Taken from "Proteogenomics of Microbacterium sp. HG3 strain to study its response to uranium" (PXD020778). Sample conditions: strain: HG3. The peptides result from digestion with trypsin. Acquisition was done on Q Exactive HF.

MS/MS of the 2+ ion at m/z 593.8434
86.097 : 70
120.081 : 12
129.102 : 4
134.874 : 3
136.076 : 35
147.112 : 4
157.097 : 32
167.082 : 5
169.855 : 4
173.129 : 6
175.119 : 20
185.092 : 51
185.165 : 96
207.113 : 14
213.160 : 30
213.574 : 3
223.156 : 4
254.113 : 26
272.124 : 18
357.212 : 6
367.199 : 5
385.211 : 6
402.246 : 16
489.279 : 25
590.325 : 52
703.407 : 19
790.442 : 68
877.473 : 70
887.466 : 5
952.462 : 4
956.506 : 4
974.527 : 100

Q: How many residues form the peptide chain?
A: Its length is 12 residues.

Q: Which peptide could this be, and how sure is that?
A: {"VLPSSLTSGVAR": 0.99}

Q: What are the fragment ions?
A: 86.097 (imm. L/I); 129.102 (internal-GV-CO); 157.097 (internal-GV); 167.082 (internal-PS-H2O); 175.119 (y1); 185.092 (internal-PS); 185.165 (a2); 213.160 (b2); 254.113 (internal-PSS-H2O); 272.124 (internal-PSS); 385.211 (internal-LPSS); 402.246 (y4); 489.279 (y5); 590.325 (y6); 703.407 (y7); 790.442 (y8); 877.473 (y9); 974.527 (y10)

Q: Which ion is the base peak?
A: The signal at m/z 974.527 corresponds to y10, namely the last 10 residues (PSSLTSGVAR), charge 1+.

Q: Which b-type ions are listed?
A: b2.